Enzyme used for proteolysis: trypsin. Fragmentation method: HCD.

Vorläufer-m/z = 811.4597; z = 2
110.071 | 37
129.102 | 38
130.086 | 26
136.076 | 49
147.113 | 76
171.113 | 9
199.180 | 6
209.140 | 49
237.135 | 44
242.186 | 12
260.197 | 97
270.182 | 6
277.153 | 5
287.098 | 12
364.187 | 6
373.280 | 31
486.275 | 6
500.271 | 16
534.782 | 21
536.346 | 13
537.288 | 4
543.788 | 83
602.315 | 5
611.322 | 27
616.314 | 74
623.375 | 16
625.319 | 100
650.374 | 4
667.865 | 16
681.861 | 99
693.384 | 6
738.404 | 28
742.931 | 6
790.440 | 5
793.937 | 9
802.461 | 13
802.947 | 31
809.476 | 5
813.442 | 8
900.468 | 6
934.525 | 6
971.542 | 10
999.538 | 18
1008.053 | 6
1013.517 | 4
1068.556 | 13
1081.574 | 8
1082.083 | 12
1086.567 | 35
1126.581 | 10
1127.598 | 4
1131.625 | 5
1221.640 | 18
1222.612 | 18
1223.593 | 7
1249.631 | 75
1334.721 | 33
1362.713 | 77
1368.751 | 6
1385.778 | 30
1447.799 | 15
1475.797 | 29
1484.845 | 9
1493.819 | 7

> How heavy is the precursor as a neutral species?
(m/z − 1.00728) × 2 = 1620.905 Da.

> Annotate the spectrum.
147.113 (y1 +K); 260.197 (y2 +L); 373.280 (y3 +L); 536.346 (y4 +Y); 623.375 (y5 +S); 809.476 (y7 +SV); 1385.778 (y12); 1484.845 (y13 +V); 742.931 (y13²⁺); 237.135 (b2 +HV); 537.288 (b5 +GSR); 650.374 (b6 +L); 813.442 (b7 +Y); 900.468 (b8 +S); 999.538 (b9 +V); 500.271 (b9²⁺); 1086.567 (b10 +S); 543.788 (b10²⁺); 1249.631 (b11 +Y); 625.319 (b11²⁺); 1362.713 (b12 +L); 681.861 (b12²⁺); 1475.797 (b13 +L); 738.404 (b13²⁺); 129.102 (y1-H2O); 130.086 (y1-NH3); 242.186 (y2-H2O); 1368.751 (y12-NH3); 1068.556 (b10-H2O); 534.782 (b10-H2O²⁺); 616.314 (b11-H2O²⁺); 209.140 (a2); 971.542 (a9); 1221.640 (a11); 1334.721 (a12); 1447.799 (a13); 802.947 (parent-NH3²⁺); 277.153 (int LY); 364.187 (int LYS); 110.071 (immonium H); 136.076 (immonium Y)

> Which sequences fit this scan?
HVGSRLYSVSYLLK
Est. probability: 99%

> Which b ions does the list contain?
b2, b5, b6, b7, b8, b9, b10, b11, b12 and b13.

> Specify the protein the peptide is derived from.
Filamin-A (FLNA, P21333), residues 2608 to 2621.